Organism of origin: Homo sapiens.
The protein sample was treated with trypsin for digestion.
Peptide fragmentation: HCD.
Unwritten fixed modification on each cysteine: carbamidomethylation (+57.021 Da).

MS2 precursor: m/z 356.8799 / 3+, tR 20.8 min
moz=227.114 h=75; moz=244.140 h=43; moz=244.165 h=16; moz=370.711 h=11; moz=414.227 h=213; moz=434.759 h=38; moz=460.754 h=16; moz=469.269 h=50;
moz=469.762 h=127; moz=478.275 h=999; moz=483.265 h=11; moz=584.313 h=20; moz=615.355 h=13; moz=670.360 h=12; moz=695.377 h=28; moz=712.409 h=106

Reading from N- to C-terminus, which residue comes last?
That is lysine (K).

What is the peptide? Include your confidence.
* ISRPSQRPK [confident, 99%]

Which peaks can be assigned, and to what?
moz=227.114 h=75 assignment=n/a; moz=244.140 h=43 assignment=SR internal; moz=244.165 h=16 assignment=y2; moz=370.711 h=11 assignment=n/a; moz=414.227 h=213 assignment=n/a; moz=434.759 h=38 assignment=y7++; moz=460.754 h=16 assignment=n/a; moz=469.269 h=50 assignment=y8-H2O++;
moz=469.762 h=127 assignment=y8-NH3++; moz=478.275 h=999 assignment=y8++; moz=483.265 h=11 assignment=n/a; moz=584.313 h=20 assignment=n/a; moz=615.355 h=13 assignment=y5; moz=670.360 h=12 assignment=n/a; moz=695.377 h=28 assignment=y6-NH3; moz=712.409 h=106 assignment=y6

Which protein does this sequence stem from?
Killer cell immunoglobulin-like receptor 3DL2 (KIR3DL2, P43630), residues 411 to 419.